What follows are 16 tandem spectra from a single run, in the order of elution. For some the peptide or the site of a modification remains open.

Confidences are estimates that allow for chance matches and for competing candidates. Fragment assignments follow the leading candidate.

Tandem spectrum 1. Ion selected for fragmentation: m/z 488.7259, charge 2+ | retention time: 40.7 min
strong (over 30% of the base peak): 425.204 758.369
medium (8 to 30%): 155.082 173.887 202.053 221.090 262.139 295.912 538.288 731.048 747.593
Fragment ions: y2 at 262.139, y3 at 425.204, y4 at 538.288, y6 at 758.369, b2-CH4SO at 155.082, GY internal at 221.090
Best hit: AM(ox)GYIYDK (confident, 99%)

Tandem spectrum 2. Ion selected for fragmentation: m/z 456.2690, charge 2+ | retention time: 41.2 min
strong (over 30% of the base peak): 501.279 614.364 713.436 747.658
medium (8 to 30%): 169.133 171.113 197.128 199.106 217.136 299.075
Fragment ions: y5 at 501.279, y6 at 614.364, y7 at 713.436, b2 at 199.106, a2 at 171.113, PV-CO internal at 169.133, PV internal at 197.128
Best hit: TPVLTGPAR (fairly confident, 90%)

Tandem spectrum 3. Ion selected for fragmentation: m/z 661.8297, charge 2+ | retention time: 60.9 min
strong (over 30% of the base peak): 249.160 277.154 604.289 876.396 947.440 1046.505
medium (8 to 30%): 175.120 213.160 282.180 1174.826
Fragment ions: y1 at 175.120, y5 at 604.289, y8 at 876.396, y9 at 947.440, y10 at 1046.505, b2 at 277.154, a2 at 249.160
Best hit: LYVAGNTPNSMR (fairly confident, 90%)

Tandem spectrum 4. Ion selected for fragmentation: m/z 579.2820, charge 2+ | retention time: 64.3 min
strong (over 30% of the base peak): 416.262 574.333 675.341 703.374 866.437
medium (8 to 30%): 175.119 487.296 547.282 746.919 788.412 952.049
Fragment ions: y1 at 175.119, y4 at 416.262, y5 at 487.296, y6 at 574.333, y7 at 703.374, y8 at 866.437
Best hit: AGYYESAGALR (confident, 99%)

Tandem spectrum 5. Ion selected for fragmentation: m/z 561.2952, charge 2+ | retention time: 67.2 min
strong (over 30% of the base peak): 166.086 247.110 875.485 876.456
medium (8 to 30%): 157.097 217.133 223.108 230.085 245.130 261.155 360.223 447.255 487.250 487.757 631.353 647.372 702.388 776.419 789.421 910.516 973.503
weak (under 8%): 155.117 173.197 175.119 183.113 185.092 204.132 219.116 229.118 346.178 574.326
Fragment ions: y2 at 204.132, y3 at 261.155, y4 at 360.223, y5 at 447.255, y7 at 647.372, y8 at 776.419, y9 at 875.485, b2 at 247.110, b3 at 346.178, b2-CH4SO at 183.113, a2 at 219.116
Best hit: VM(ox)VESISVGGK (confident, 99%)

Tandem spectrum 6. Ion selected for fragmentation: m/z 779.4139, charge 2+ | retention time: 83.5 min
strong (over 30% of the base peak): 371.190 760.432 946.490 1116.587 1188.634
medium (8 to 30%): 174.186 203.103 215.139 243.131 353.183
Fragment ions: y8 at 760.432, y10 at 946.490, y12 at 1116.587, b2 at 243.131, b3 at 371.190, b3-H2O at 353.183, a2 at 215.139, TT internal at 203.103
Best hit: LEQAGLGEGGGITTVR (fairly confident, 90%)

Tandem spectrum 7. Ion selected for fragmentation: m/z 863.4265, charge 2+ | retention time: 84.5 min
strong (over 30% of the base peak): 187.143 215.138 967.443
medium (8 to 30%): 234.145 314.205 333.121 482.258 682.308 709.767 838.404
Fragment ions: y2 at 234.145, y6 at 682.308, y8 at 838.404, y9 at 967.443, b2 at 215.138, b3 at 314.205, b5-NH3 at 482.258, a2 at 187.143, ANM(ox) internal at 333.121
Best hit: TLVANM(ox)IEGVNNGYSK (fairly confident, 90%)

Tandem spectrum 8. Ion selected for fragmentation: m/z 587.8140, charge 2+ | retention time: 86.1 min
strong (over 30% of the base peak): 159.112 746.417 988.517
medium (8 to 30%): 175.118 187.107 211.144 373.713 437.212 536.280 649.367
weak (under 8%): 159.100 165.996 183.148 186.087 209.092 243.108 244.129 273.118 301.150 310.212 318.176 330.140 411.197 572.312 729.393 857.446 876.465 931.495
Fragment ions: y1 at 175.118, y3 at 437.212, y4 at 536.280, y5 at 649.367, y6 at 746.417, y6^2 at 373.713, y8 at 931.495, y9 at 988.517, b2 at 187.107, b3 at 244.129, b4 at 301.150, y2-NH3 at 273.118, y6-NH3 at 729.393, y7-NH3 at 857.446, b5-H2O at 411.197, a2 at 159.112, PL-CO internal at 183.148, GQ internal at 186.087, PL internal at 211.144, GGQ internal at 243.108, PLV internal at 310.212
Best hit: SVGGQPLVFDR (tentative, 50%) / SVGGQPIVFDR (tentative, 50%)
The I/L forms fit the peaks equally well.

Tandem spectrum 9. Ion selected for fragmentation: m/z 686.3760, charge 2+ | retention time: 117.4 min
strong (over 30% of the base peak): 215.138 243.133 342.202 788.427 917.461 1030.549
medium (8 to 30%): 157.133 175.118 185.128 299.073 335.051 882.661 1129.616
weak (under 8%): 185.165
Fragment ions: y1 at 175.118, y7 at 788.427, y8 at 917.461, y9 at 1030.549, y10 at 1129.616, b2 at 243.133, b3 at 342.202, a2 at 215.138, LA-CO internal at 157.133, LA internal at 185.128
Best hit: LEVLEAETQLAR (fairly confident, 90%)

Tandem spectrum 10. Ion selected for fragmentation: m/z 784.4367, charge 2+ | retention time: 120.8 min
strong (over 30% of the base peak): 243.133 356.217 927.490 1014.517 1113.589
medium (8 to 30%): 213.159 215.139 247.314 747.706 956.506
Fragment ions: y9 at 927.490, y10 at 1014.517, y11 at 1113.589, b2 at 243.133, b3 at 356.217, a2 at 215.139, IV internal at 213.159
Best hit: ELIVVSPIEGTPASR (fairly confident, 90%)

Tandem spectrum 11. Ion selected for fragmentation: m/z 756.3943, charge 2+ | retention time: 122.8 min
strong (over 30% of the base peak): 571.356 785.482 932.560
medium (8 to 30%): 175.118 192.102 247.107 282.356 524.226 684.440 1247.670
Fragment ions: y1 at 175.118, y5 at 571.356, y6 at 684.440, y7 at 785.482, y8 at 932.560, y12 at 1247.670, b2-H2O at 247.107
Best hit: YTSGGNFTIPTVVR (fairly confident, 90%)

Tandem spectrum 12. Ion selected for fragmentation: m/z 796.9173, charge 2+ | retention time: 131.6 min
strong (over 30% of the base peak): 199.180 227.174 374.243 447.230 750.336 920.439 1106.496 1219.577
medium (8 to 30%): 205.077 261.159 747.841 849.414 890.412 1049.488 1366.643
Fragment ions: y4 at 447.230, y7 at 750.336, y8 at 849.414, y9 at 920.439, y10 at 1049.488, y11 at 1106.496, y12 at 1219.577, y13 at 1366.643, b2 at 227.174, b3 at 374.243, a2 at 199.180, IF internal at 261.159
Best hit: IIFLGEAVTSDSANR (confident, 99%)

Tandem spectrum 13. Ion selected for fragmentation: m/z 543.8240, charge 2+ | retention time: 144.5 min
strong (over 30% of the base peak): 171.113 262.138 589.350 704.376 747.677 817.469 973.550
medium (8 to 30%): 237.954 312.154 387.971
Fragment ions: y2 at 262.138, y5 at 589.350, y6 at 704.376, y7 at 817.469, y9 at 973.550, b2 at 171.113
Best hit: IGVLDTLIDK (confident, 99%)

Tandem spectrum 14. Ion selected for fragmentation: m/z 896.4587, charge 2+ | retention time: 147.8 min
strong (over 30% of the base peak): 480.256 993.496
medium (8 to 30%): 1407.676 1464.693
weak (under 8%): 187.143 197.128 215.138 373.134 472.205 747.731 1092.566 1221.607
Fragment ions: y4 at 480.256, y9 at 993.496, y10 at 1092.566, y11 at 1221.607, y13 at 1407.676, y14 at 1464.693, b2 at 215.138, b2-H2O at 197.128, a2 at 187.143, GGEE internal at 373.134
Best hit: LTIGGEEVPLSTDGTFR (fairly confident, 90%)

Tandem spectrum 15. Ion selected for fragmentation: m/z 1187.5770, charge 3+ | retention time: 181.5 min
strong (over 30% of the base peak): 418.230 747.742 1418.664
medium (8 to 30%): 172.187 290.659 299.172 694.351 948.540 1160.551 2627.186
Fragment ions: y4 at 418.230, y6 at 694.351, y12 at 1418.664, b3 at 299.172, b11 at 1160.551
Best hit: IGQITADGQFEILESTDGPVAPQAWNQFEPSSK (tentative, 60%)

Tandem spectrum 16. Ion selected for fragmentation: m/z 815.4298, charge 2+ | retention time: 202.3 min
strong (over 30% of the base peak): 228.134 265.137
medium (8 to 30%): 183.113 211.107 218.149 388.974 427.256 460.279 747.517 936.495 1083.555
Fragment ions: y2 at 218.149, y4 at 460.279, y8 at 936.495, y9 at 1083.555, b2 at 228.134, b2-NH3 at 211.107, EALL internal at 427.256
Best hit: LNFTAFYEALLEAK (fairly confident, 90%)

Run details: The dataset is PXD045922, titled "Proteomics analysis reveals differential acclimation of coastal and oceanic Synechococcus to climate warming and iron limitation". The proteins had been digested by trypsin. Acquisition instrument: Q Exactive.